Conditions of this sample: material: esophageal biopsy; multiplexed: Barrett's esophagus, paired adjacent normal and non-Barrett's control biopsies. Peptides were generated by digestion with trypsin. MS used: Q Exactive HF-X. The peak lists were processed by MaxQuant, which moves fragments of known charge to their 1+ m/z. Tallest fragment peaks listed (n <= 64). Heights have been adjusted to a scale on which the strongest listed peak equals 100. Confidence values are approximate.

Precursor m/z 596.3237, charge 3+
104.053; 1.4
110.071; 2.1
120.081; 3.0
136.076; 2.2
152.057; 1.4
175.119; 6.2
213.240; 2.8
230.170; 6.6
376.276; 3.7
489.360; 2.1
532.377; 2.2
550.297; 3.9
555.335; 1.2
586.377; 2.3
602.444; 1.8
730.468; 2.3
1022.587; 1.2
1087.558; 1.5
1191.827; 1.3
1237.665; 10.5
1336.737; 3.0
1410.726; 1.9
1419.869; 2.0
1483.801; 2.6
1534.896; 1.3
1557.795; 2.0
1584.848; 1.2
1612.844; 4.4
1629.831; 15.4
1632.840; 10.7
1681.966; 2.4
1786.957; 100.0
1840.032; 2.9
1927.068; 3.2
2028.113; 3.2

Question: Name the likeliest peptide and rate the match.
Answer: [+229.1629]-FMQEK[+229.1629]DVFER
Assignment confidence: 0.99

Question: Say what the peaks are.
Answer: imm M at 104.053 | imm F at 120.081 | y1+ at 175.119 | tag ion at 230.170 | y4+ at 550.297 | y6+ at 1022.587 | b6+ at 1237.665 | b7+ at 1336.737 | y9+ at 1410.726 | b8+ at 1483.801 | a9+ at 1584.848 | b9+ at 1612.844 | precursor+ at 1786.957

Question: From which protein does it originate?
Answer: Cullin-3 (CUL3, Q13618), residues 421 to 430.